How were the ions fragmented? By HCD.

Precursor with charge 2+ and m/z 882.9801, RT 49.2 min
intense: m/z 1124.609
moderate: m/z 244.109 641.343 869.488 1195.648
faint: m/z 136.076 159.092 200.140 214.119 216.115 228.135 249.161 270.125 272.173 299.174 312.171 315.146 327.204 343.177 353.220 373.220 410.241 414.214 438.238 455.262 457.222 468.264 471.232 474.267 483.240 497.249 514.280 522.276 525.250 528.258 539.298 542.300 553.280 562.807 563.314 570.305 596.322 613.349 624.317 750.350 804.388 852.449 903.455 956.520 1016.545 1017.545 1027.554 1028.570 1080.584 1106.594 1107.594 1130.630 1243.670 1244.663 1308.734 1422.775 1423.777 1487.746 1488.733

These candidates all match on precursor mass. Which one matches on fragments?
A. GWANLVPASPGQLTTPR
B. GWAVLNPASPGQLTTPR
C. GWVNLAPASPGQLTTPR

C.

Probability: 99%
Peaks accounted for: 272.173 -> y2; 373.220 -> y3; 474.267 -> y4; 869.488 -> y8; 956.520 -> y9; 1027.554 -> y10; 514.280 -> y10(2+); 1124.609 -> y11; 562.807 -> y11(2+); 1195.648 -> y12; 1308.734 -> y13; 1422.775 -> y14; 244.109 -> b2; 343.177 -> b3; 457.222 -> b4; 570.305 -> b5; 641.343 -> b6; 1106.594 -> y11-18; 1107.594 -> y11-17; 553.280 -> b5-17; 624.317 -> b6-17; 216.115 -> a2; 613.349 -> a6; 200.140 -> NL-28 internal; 214.119 -> VN internal; 228.135 -> NL internal; 299.174 -> NLA internal; 327.204 -> VNL internal; 353.220 -> LAPA internal; 159.092 -> immonium W; 563.314 -> y11(2+) M+1; 1423.777 -> y14 M+1